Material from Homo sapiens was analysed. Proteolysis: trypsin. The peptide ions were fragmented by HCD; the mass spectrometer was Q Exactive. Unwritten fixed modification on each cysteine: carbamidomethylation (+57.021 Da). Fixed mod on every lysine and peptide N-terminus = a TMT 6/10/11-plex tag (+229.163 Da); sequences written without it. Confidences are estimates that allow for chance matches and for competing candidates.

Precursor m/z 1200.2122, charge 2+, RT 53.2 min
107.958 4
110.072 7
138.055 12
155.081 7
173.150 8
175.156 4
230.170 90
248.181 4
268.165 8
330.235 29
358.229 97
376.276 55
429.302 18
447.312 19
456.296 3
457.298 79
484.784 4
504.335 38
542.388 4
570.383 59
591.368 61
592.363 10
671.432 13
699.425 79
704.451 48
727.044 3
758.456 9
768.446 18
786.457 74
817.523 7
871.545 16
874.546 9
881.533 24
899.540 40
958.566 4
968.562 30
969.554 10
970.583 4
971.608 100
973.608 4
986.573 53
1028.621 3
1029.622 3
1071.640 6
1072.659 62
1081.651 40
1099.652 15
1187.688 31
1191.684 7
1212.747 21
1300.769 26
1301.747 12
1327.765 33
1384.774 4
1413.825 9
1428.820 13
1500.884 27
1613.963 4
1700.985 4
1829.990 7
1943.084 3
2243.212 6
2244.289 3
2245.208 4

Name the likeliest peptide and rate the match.
QVLESISIIDTPGILSGAK
Est. probability: 0.99
Other candidates: nothing close

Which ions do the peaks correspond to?
155.081,internal PG
230.170,intact tag
268.165,internal PGI
330.235,a1
358.229,b1
376.276,y1
429.302,a2
447.312,y2
457.298,b2
504.335,y3
542.388,a3
570.383,b3
591.368,y4
671.432,a4
699.425,b4
704.451,y5
758.456,a5
768.446,b5-H2O
786.457,b5
871.545,a6
881.533,b6-H2O
899.540,b6
968.562,b7-H2O
969.554,b7-NH3
971.608,y8
986.573,b7
1072.659,y9
1081.651,b8-H2O
1099.652,b8
1187.688,y10
1212.747,b9
1300.769,y11
1327.765,b10
1428.820,b11
1500.884,y13
1613.963,y14
1700.985,y15

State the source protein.
EH domain-containing protein 2 (EHD2, Q9NZN4), residues 144 to 162.